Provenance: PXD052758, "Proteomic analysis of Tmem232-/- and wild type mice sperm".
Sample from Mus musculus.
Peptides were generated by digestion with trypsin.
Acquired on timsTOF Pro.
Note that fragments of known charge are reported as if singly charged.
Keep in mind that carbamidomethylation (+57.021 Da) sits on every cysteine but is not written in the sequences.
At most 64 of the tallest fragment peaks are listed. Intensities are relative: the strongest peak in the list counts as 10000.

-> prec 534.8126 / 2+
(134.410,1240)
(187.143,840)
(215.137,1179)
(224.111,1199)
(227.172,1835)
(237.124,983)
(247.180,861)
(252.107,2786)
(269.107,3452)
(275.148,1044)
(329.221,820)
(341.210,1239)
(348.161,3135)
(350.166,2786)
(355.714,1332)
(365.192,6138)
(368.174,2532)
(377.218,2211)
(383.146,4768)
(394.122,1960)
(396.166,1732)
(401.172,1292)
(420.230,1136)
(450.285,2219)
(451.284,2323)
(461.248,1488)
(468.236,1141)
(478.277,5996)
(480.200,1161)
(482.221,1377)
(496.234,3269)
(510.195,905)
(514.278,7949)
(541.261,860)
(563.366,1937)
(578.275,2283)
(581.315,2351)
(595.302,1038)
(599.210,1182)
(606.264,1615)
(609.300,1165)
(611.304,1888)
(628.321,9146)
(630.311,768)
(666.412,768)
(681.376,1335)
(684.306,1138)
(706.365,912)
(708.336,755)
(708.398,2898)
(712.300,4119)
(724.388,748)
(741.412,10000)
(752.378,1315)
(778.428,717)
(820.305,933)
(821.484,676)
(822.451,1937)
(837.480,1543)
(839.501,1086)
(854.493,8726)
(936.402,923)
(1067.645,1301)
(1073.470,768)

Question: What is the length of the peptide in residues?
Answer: 9 residues long.

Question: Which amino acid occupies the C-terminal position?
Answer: K, lysine.

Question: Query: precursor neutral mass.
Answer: 1067.611 Da, found by subtracting 1.00728 from the m/z and multiplying the difference by 2.

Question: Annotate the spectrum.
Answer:
187.143,a2+
215.137,b2+
365.192,LNH internal
368.174,HMV internal
377.218,y3+
383.146,NHM internal
478.277,LLNH internal
496.234,LNHM internal
514.278,y4+
611.304,y5-NH3+
628.321,y5+
724.388,y6-NH3+
741.412,y6+
837.480,y7-NH3+
854.493,y7+

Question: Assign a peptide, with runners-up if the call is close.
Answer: {"TLLLNHMVK": "confident, 99%"}

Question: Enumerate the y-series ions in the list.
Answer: y3, y4, y5, y6 and y7.

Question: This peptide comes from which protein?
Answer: Transforming growth factor-beta-induced protein ig-h3 (Tgfbi, P82198), residues 433 to 441.

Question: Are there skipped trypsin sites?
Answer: None.